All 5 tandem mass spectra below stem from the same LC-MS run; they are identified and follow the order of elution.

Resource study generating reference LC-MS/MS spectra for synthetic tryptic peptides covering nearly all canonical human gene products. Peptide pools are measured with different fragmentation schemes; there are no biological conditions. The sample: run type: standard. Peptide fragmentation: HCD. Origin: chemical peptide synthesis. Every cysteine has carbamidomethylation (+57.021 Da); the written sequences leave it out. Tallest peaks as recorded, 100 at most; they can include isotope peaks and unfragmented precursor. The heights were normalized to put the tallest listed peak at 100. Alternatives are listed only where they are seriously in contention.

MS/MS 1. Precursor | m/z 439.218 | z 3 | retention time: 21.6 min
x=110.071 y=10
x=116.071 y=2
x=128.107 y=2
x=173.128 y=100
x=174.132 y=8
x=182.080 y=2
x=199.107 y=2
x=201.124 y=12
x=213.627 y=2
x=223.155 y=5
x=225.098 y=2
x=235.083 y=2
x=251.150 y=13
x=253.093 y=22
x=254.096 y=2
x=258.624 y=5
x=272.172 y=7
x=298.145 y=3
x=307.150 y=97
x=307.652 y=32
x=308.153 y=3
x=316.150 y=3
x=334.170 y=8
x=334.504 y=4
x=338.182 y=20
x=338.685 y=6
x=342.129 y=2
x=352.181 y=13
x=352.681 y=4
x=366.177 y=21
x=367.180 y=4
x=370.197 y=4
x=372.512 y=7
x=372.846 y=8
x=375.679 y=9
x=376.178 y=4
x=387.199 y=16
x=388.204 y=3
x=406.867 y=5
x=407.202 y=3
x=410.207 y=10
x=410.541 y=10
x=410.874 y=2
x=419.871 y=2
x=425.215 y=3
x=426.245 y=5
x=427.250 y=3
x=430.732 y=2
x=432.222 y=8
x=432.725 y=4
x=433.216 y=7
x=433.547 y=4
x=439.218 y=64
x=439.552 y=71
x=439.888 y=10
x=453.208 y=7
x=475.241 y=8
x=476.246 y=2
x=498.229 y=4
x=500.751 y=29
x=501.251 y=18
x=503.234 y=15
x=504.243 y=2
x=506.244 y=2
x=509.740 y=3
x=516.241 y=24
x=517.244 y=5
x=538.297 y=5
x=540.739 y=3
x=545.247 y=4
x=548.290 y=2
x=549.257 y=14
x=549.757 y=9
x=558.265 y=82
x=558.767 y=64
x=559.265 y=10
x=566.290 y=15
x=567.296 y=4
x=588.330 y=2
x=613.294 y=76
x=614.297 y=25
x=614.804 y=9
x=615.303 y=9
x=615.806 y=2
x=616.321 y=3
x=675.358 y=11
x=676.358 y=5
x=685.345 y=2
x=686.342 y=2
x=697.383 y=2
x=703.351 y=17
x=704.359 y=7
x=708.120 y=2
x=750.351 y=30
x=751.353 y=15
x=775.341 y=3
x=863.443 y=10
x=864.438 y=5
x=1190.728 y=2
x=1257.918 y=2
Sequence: SLDHLHPEDRP (near certain)
Formula: C56H86N18O19
Ion assignments: 110.071 [immonium H], 116.071 [y1], 173.128 [a2], 174.132 [a2+i], 201.124 [b2], 223.155 [internal-HL-CO], 225.098 [internal-DH-CO], 251.150 [internal-HL], 253.093 [internal-DH], 254.096 [internal-DH+i], 258.624 [y4^2], 272.172 [y2], 307.150 [y5^2], 307.652 [y5^2+i], 308.153 [y5^2+2i], 316.150 [b3], 334.170 [y8^3], 334.504 [y8^3+i], 342.129 [internal-PED], 352.181 [b6^2], 352.681 [b6^2+i], 366.177 [internal-LDH], 367.180 [internal-LDH+i], 372.512 [y9^3], 372.846 [y9^3+i], 375.679 [y6^2], 376.178 [y6^2+i], 387.199 [y3], 388.204 [y3+i], 410.207 [y10^3], 410.541 [y10^3+i], 410.874 [y10^3+2i], 425.215 [a4], 432.222 [y7^2], 432.725 [y7^2+i], 433.216 [precursor-H2O^3], 433.547 [precursor-H2O^3+i], 439.218 [precursor^3], 439.552 [precursor^3+i], 439.888 [precursor^3+2i], 453.208 [b4], 498.229 [y4-H2O], 500.751 [y8^2], 501.251 [y8^2+i], 503.234 [internal-DHLH], 516.241 [y4], 517.244 [y4+i], 538.297 [a5], 549.257 [y9-H2O^2], 549.757 [y9-H2O^2+i], 558.265 [y9^2], 558.767 [y9^2+i], 559.265 [y9^2+2i], 566.290 [b5], 567.296 [b5+i], 613.294 [y5], 614.297 [y5+i], 615.303 [y5+2i], 675.358 [a6], 676.358 [a6+i], 685.345 [b6-H2O], 703.351 [b6], 704.359 [b6+i], 750.351 [y6], 751.353 [y6+i], 863.443 [y7]

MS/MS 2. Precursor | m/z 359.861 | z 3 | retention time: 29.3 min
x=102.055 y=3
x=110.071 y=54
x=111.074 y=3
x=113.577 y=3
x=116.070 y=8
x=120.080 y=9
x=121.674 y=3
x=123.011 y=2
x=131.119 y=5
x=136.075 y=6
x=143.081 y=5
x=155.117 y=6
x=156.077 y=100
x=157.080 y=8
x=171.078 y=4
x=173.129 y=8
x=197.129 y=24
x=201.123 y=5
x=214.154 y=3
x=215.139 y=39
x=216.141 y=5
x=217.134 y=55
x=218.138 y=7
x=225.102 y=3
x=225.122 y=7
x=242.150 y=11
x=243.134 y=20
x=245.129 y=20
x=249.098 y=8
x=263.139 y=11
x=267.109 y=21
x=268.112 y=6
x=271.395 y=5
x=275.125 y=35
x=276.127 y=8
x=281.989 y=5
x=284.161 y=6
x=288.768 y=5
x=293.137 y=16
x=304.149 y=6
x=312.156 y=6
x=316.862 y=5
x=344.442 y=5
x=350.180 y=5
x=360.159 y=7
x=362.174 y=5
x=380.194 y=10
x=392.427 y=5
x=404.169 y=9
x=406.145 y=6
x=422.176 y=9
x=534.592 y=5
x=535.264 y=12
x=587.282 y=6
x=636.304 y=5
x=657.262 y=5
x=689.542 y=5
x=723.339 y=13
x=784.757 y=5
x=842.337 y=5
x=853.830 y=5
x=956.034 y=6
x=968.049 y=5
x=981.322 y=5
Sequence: LQLSTLEHH (near certain)
Formula: C47H76N14O15
Ion assignments: 102.055 [immonium E], 110.071 [immonium H], 111.074 [immonium H+i], 156.077 [y1], 157.080 [y1+i], 214.154 [a2], 225.122 [b2-NH3], 242.150 [b2], 275.125 [y2-H2O], 276.127 [y2-H2O+i], 293.137 [y2], 362.174 [y6^2], 380.194 [internal-LEH], 404.169 [y3-H2O], 422.176 [y3], 535.264 [y4], 636.304 [y5], 723.339 [y6]

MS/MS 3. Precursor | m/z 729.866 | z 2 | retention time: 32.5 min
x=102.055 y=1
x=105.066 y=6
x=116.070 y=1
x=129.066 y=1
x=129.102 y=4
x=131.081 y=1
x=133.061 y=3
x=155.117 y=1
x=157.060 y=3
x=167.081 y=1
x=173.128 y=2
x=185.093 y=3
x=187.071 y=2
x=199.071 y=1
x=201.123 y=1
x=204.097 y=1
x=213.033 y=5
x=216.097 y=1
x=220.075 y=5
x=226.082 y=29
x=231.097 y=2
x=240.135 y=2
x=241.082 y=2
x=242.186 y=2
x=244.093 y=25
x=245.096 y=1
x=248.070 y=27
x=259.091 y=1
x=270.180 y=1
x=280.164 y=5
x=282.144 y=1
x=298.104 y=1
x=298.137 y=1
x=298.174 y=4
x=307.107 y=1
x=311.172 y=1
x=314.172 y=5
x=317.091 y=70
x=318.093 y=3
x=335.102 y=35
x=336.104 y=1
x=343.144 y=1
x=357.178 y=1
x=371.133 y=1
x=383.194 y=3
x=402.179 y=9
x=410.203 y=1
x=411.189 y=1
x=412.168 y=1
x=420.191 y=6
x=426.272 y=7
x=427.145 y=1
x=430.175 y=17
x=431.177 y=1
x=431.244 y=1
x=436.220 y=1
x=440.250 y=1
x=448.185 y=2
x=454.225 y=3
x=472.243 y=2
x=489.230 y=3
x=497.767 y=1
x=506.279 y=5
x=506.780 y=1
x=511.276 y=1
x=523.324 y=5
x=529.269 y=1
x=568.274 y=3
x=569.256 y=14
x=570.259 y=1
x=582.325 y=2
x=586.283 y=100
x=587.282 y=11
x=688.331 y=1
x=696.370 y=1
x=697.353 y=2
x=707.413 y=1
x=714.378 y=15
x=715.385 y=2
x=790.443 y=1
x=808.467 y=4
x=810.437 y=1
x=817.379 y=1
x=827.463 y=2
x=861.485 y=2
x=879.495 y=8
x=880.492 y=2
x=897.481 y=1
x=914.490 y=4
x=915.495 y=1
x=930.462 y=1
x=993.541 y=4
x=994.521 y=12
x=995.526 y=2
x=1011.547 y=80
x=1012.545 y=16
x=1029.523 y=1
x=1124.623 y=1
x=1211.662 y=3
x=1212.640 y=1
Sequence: SCSIPSIKPPSTAN (near certain)
Formula: C61H103N17O22S
Ion assignments: 133.061 [y1], 167.081 [internal-PS-H2O], 173.128 [internal-SI-CO], 185.093 [internal-PS], 187.071 [y2-NH3], 201.123 [internal-SI], 204.097 [y2], 220.075 [a2], 242.186 [internal-IK], 248.070 [b2], 280.164 [internal-SIP-H2O], 282.144 [internal-PPS], 298.174 [internal-SIP], 307.107 [a3], 317.091 [b3-H2O], 318.093 [b3-H2O+i], 335.102 [b3], 336.104 [b3+i], 357.178 [internal-PSTA], 383.194 [internal-PPST], 420.191 [a4], 426.272 [internal-PSIK], 430.175 [b4-H2O], 431.177 [b4-H2O+i], 448.185 [b4], 489.230 [y5], 497.767 [y10-NH3^2], 506.279 [y10^2], 506.780 [y10^2+i], 523.324 [internal-PSIKP], 568.274 [y6-H2O], 569.256 [y6-NH3], 570.259 [y6-NH3+i], 586.283 [y6], 587.282 [y6+i], 696.370 [y7-H2O], 697.353 [y7-NH3], 714.378 [y7], 715.385 [y7+i], 810.437 [y8-NH3], 827.463 [y8], 914.490 [y9], 915.495 [y9+i], 993.541 [y10-H2O], 994.521 [y10-NH3], 995.526 [y10-NH3+i], 1011.547 [y10], 1012.545 [y10+i], 1124.623 [y11], 1211.662 [y12]

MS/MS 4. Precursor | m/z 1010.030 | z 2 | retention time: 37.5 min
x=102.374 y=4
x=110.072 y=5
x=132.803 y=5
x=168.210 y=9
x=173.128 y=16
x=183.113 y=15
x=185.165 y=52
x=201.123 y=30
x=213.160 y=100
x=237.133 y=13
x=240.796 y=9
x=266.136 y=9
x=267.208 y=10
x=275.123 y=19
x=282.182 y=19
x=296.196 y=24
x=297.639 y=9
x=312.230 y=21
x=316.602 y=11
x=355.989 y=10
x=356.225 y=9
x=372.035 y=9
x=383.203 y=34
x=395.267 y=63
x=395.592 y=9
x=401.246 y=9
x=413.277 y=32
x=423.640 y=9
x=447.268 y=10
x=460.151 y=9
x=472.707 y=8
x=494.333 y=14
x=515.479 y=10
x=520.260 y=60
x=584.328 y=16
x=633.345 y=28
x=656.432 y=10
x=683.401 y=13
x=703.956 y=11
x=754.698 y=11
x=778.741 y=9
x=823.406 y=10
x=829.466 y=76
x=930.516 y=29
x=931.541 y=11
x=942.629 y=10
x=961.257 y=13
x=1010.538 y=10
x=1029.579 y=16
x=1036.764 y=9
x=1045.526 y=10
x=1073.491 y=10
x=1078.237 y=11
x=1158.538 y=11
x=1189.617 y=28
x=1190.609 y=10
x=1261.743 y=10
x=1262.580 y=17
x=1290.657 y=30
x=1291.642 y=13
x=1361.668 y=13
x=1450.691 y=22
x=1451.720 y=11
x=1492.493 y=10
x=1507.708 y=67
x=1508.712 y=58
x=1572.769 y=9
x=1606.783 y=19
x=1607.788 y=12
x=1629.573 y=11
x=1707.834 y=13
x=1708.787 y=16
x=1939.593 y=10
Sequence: VLVTVGCTCVTPVIHHVQ (near certain)
Formula: C88H147N25O25S2
Ion assignments: 110.072 [immonium H], 173.128 [internal-VT-CO], 183.113 [internal-VT-H2O], 185.165 [a2], 201.123 [internal-VT], 213.160 [b2], 237.133 [internal-HV], 275.123 [internal-HH], 312.230 [b3], 383.203 [y3], 395.267 [b4-H2O], 413.277 [b4], 447.268 [internal-PVIH], 494.333 [b5-H2O], 520.260 [y4], 584.328 [internal-PVIHH], 633.345 [y5], 683.401 [internal-PVIHHV], 829.466 [y7], 930.516 [y8], 1029.579 [y9], 1189.617 [y10], 1290.657 [y11], 1450.691 [y12], 1507.708 [y13], 1508.712 [y13+i], 1606.783 [y14], 1607.788 [y14+i], 1707.834 [y15]

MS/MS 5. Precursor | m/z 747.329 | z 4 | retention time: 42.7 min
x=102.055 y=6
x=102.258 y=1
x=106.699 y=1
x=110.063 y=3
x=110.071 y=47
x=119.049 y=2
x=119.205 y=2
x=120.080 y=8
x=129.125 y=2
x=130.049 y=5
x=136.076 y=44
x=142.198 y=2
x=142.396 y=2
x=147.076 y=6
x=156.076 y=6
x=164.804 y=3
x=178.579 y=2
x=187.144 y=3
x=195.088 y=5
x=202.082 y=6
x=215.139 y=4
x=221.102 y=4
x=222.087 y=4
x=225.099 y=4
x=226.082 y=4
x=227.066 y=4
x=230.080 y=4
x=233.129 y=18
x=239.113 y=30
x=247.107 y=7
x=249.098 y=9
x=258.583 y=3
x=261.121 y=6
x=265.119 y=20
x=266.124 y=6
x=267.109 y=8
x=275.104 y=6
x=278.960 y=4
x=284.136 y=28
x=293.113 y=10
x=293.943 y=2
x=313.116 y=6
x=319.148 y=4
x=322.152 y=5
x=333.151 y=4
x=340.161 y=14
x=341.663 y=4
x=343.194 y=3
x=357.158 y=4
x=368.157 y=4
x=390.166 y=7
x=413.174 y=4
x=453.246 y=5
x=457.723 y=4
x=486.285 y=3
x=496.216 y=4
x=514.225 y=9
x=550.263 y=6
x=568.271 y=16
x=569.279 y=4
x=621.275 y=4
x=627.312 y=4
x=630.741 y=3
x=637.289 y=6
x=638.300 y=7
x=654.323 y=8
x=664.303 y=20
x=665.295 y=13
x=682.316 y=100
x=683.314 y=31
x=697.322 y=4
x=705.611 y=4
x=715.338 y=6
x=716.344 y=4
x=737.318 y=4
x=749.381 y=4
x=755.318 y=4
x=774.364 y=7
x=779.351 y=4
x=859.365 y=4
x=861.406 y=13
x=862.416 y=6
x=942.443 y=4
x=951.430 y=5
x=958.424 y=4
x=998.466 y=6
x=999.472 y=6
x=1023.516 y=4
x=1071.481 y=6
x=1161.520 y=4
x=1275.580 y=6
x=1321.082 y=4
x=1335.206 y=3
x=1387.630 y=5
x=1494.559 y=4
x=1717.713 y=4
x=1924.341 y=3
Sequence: THTLDNPYEYENSFNYHSFLTEHQ (near certain)
Formula: C134H180N34O45
Ion assignments: 102.055 [immonium E], 110.071 [immonium H], 120.080 [immonium F], 130.049 [y1-NH3], 136.076 [immonium Y], 147.076 [y1], 187.144 [internal-TL-CO], 202.082 [internal-NS], 215.139 [internal-TL], 221.102 [b2-H2O], 225.099 [internal-HS], 233.129 [internal-PY-CO], 239.113 [b2], 261.121 [internal-PY], 265.119 [internal-YE-CO], 266.124 [y2-H2O], 267.109 [y2-NH3], 275.104 [internal-YE-H2O], 284.136 [y2], 293.113 [internal-YE], 322.152 [b3-H2O], 333.151 [b6-NH3^2], 340.161 [b3], 341.663 [b6^2], 368.157 [internal-TEH], 390.166 [internal-PYE], 413.174 [y3], 453.246 [b4], 496.216 [y4-H2O], 514.225 [y4], 550.263 [b5-H2O], 568.271 [b5], 569.279 [b5+i], 627.312 [y5], 638.300 [y10^2], 654.323 [a6], 664.303 [b6-H2O], 665.295 [b6-NH3], 682.316 [b6], 683.314 [b6+i], 774.364 [y6], 861.406 [y7], 862.416 [y7+i], 942.443 [b8], 958.424 [y15^2], 998.466 [y8], 999.472 [y8+i], 1071.481 [b9], 1161.520 [y9], 1275.580 [y10]